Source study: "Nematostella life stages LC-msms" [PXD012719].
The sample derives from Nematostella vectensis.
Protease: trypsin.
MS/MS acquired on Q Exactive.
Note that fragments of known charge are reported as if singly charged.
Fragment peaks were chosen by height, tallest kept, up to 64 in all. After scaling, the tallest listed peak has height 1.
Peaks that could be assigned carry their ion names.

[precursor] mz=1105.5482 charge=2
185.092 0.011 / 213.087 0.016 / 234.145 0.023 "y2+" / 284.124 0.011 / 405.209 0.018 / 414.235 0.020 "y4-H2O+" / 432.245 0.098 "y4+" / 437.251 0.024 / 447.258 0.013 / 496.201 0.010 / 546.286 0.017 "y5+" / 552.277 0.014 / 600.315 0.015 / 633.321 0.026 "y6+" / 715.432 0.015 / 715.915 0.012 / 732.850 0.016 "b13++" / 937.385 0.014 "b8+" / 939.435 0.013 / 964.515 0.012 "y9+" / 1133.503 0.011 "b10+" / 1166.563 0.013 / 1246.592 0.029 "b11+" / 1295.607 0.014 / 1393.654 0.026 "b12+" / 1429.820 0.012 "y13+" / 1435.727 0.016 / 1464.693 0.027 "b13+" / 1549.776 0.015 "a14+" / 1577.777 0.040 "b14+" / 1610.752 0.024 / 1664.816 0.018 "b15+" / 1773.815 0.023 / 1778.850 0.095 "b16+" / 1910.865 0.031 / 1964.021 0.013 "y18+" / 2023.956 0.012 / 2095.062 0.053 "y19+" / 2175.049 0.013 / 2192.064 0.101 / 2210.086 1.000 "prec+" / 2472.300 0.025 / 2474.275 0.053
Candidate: DMASFNDRPVIFALSNPTSK (confidence 0.99)
Modifications: none
Chemical formula: C97H152N26O31S
Calculated monoisotopic mass: 2209.0838 Da
Precursor mass error: -0.9 ppm
Cleavages seen: 12 of 19
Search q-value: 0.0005